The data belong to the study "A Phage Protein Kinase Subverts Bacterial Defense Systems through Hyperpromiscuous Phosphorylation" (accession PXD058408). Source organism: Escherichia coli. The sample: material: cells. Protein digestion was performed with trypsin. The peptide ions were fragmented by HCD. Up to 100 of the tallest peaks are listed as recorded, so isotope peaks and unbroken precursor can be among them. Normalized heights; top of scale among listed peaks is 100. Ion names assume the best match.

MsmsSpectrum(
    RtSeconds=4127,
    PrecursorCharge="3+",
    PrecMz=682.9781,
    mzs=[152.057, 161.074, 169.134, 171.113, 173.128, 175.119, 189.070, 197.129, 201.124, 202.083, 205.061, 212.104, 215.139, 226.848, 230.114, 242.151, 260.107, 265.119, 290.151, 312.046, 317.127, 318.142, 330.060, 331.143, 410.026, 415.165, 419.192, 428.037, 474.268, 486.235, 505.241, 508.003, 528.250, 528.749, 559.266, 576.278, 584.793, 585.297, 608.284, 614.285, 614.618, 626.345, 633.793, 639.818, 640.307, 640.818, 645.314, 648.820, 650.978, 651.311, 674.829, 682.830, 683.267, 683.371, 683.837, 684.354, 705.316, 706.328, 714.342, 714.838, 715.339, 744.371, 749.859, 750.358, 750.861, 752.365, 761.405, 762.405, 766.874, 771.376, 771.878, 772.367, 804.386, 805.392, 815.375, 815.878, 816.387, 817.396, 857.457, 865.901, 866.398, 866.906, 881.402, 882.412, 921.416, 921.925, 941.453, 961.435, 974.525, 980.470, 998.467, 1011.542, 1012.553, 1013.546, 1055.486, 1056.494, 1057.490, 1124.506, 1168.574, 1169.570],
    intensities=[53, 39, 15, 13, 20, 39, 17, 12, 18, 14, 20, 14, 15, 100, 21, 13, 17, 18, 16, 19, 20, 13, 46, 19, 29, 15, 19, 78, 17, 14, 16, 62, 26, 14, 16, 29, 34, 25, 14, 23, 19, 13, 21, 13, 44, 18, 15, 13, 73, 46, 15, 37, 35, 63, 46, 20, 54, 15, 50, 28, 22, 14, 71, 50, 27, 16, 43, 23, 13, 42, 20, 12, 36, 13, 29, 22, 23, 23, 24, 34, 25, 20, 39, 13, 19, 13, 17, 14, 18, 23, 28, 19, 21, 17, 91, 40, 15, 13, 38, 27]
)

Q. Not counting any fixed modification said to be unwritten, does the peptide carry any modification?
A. No.

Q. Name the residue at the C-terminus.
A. Arginine (R)

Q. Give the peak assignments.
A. y1 +R at 175.119, y4 +SNE at 505.241, y5 +A at 576.278, y6 +E at 705.316, y7 +V at 804.386, y8 +H at 941.453, y9 +G at 998.467, y10 +G at 1055.486, y10++ at 528.250, y11 +L at 1168.574, y11++ at 584.793, y12++ +Q at 648.820, y13++ +M at 714.342, y14++ +A at 749.859, y16++ +TM at 865.901, b2 +GM at 189.070, b3 +Q at 317.127, b16++ at 815.375, y9-H2O at 980.470, y12-H2O++ at 639.818, y12-NH3++ at 640.307, y17-NH3++ at 921.416, a2 at 161.074, internal AMQ at 331.143, y10++ 13C at 528.749, y11++ 13C at 585.297, y13++ 13C at 714.838, y13++ 13C2 at 715.339, y14++ 13C at 750.358, y14++ 13C2 at 750.861, y7 13C at 805.392, b16++ 13C at 815.878, b16++ 13C2 at 816.387, y16++ 13C at 866.398, y16++ 13C2 at 866.906, y17-NH3++ 13C at 921.925, y10 13C at 1056.494, y10 13C2 at 1057.490, y11 13C at 1169.570

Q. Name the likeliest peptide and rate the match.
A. GMQTMAMQLGGHVEASNER - 0.99

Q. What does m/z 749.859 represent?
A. The peak at m/z 749.859 comes from y14++, that is, the last 14 residues (AMQLGGHVEASNER), charge 2+.

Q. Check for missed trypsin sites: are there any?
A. Zero.

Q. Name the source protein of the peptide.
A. GMP synthase [glutamine-hydrolyzing] (guaA, P64295), residues 88 to 106.